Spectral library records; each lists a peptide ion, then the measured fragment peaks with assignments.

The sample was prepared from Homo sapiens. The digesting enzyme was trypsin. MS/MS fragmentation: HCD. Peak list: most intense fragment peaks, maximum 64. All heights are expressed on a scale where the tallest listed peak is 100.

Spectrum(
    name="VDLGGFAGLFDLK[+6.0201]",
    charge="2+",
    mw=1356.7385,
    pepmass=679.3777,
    peaks=[(120.081, 25, "Imm-F"), (130.065, 6), (133.086, 6), (135.123, 8, "y1-H2O"), (136.076, 14), (141.103, 6), (143.118, 22), (153.133, 13, "y1"), (159.091, 12), (169.097, 11), (171.113, 14), (175.119, 14), (185.128, 6), (187.108, 29, "a2"), (201.087, 26), (201.124, 23), (215.102, 57, "b2"), (215.140, 6), (228.134, 13, "internal LGG"), (229.119, 9), (231.113, 9), (250.187, 9), (266.217, 19, "y2"), (286.141, 8, "internal DLG"), (302.151, 11), (314.173, 6), (330.144, 25), (337.194, 13), (343.163, 7, "internal DLGG"), (381.245, 14, "y3"), (389.253, 12), (393.736, 9), (433.213, 7, "internal GLFD"), (450.272, 9), (459.187, 38), (460.197, 7), (475.272, 8), (483.187, 6), (503.270, 6), (504.255, 6), (528.311, 25, "y4"), (536.318, 29), (550.313, 10), (572.271, 13), (641.408, 7), (670.374, 7, "precursor-H2O^2+"), (673.379, 58), (698.419, 37, "y6"), (765.374, 7), (769.455, 43, "y7"), (783.876, 7), (786.461, 49), (876.892, 10), (877.427, 6), (878.466, 7), (899.546, 17), (916.529, 16, "y8"), (973.546, 36, "y9"), (1028.624, 8), (1029.605, 9), (1030.566, 100, "y10"), (1031.605, 7), (1143.701, 24), (1258.738, 27)]
)
Assignment confidence: 0.99